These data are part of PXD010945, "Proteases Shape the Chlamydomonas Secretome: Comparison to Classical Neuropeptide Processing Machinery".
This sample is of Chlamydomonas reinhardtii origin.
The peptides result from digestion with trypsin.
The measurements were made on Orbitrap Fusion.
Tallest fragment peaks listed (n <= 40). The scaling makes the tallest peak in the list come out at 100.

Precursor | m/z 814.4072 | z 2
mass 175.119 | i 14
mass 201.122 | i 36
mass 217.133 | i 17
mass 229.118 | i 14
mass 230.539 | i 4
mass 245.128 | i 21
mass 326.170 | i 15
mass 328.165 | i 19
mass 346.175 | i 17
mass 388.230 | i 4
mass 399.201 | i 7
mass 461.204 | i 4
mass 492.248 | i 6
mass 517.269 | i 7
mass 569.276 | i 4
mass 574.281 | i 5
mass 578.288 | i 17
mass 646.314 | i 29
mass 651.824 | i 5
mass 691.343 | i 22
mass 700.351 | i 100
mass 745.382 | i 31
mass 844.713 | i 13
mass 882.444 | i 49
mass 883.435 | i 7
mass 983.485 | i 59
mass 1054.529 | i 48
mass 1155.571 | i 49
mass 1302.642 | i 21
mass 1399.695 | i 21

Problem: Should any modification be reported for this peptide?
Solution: Negative.

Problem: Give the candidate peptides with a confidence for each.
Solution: DLPFTATHVEENVR [very strong, 99%]

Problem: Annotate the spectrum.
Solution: [(175.119, "y1"), (388.230, "y3"), (517.269, "y4"), (646.314, "y5"), (745.382, "y6"), (882.444, "y7"), (983.485, "y8"), (492.248, "y8++"), (1054.529, "y9"), (1155.571, "y10"), (578.288, "y10++"), (1302.642, "y11"), (651.824, "y11++"), (1399.695, "y12"), (700.351, "y12++"), (229.118, "b2"), (326.170, "b3"), (574.281, "b5"), (883.435, "b8"), (691.343, "y12-H2O++"), (201.122, "a2"), (217.133, "internal PF-CO"), (245.128, "internal PF"), (328.165, "internal PFT-H2O"), (346.175, "internal PFT")]

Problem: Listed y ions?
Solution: y1, y3, y4, y5, y6, y7, y8, y9, y10, y11 and y12.